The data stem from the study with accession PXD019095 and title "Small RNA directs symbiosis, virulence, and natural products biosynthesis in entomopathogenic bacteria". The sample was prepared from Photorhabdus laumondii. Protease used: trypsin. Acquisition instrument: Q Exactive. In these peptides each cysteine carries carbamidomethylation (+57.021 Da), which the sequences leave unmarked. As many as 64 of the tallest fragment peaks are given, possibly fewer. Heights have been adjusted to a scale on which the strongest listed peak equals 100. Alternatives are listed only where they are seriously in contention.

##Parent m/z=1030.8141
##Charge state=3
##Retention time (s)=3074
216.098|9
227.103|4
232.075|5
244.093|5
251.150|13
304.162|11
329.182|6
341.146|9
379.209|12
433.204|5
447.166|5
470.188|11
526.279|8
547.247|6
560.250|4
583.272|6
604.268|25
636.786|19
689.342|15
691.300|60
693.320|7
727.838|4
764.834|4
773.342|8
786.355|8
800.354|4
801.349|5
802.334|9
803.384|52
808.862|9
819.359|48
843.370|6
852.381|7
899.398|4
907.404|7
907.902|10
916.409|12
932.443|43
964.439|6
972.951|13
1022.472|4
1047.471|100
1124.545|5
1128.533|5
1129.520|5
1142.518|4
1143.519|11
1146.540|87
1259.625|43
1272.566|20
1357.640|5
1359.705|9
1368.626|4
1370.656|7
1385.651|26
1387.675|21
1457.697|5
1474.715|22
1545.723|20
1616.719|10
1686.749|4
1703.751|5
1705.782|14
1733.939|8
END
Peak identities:
- 304.162: y2 +ER
- 433.204: y3 +E
- 547.247: y4 +N
- 604.268: y5 +G
- 691.300: y6 +S
- 819.359: y7 +Q
- 932.443: y8 +L
- 1047.471: y9 +D
- 1146.540: y10 +V
- 1259.625: y11 +L
- 1387.675: y12 +Q
- 1474.715: y13 +S
- 1705.782: y15 +CA
- 251.150: b2 +LH
- 379.209: b3 +Q
- 526.279: b4 +F
- 689.342: b5 +Y
- 803.384: b6 +N
- 1143.519: b9 +PEN
- 1272.566: b10 +E
- 636.786: b10(2+)
- 1385.651: b11 +L
- 773.342: b12(2+) +C
- 1616.719: b13 +A
- 808.862: b13(2+)
- 1703.751: b14 +S
- 852.381: b14(2+)
- 916.409: b15(2+) +Q
- 972.951: b16(2+) +L
- 801.349: y7-H2O
- 802.334: y7-NH3
- 1128.533: y10-H2O
- 1129.520: y10-NH3
- 1370.656: y12-NH3
- 1457.697: y13-NH3
- 786.355: b6-NH3
- 1368.626: b11-NH3
- 764.834: b12-NH3(2+)
- 800.354: b13-NH3(2+)
- 843.370: b14-H2O(2+)
- 907.404: b15-H2O(2+)
- 907.902: b15-NH3(2+)
- 964.439: b16-NH3(2+)
- 1357.640: a11
- 1545.723: prec(2+)
- 216.098: int(SQ)
- 227.103: int(PE)
- 232.075: int(CA)
- 244.093: int(EN)
- 329.182: int(SQL)
- 341.146: int(NPE)
- 447.166: int(CASQ)
- 470.188: int(PENE)
- 583.272: int(PENEL)
First choice: LHQFYNPENELCASQLVDLQSGNEER 0.99
Modified residues: only the fixed ones; Theoretical neutral mass: 3089.4149 Da; Share of listed intensity explained: 94%; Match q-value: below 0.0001; Organism: Photorhabdus laumondii; Observed mass: 3089.420 Da; Order not fixed by the main ion series: L1-H2, P7-N9, E25-R26